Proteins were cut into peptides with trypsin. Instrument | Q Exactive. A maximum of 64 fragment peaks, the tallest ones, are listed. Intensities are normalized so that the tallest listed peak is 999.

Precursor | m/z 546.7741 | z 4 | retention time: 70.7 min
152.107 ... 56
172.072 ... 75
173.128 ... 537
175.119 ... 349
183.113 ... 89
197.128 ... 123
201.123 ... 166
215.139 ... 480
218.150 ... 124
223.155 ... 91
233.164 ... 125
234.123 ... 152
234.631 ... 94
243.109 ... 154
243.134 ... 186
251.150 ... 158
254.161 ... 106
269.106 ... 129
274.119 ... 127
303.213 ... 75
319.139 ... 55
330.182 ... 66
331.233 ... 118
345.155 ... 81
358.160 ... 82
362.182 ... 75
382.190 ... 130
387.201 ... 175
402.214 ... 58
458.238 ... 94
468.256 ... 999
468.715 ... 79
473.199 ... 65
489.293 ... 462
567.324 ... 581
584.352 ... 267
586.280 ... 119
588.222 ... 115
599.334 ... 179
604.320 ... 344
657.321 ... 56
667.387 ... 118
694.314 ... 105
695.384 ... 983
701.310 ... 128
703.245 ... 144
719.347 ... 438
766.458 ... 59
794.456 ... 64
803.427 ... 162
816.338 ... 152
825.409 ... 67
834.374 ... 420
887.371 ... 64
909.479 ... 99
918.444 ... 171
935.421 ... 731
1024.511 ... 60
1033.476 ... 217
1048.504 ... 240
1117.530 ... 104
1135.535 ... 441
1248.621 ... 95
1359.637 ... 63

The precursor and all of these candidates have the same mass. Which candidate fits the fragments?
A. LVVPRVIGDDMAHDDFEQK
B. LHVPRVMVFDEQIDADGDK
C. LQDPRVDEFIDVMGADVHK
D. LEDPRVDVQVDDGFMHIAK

Select D (LEDPRVDVQVDDGFMHIAK). Compare the matched b and y ions: 0 for A, 1 for B, 1 for C and 10 for D.

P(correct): 99%
Identified fragments:
m/z 215.139: a2
m/z 1033.476: y9
m/z 243.134: b2
m/z 599.334: y5
m/z 918.444: y8
m/z 201.123: y2-NH3
m/z 803.427: y7
m/z 218.150: y2
m/z 331.233: y3
m/z 1248.621: b11-H2O
m/z 358.160: b3
m/z 825.409: b7
m/z 402.214: y7²⁺
Probable co-eluting peptide: AGNFLSLTDDDWKR, charge 3, m/z 546.60; its peaks: y1 175.119, b3 243.109, y2 303.213, y3 489.293, y4 604.320, y5 719.347, y6 834.374, y7 935.421, y8 1048.504, y9 1135.535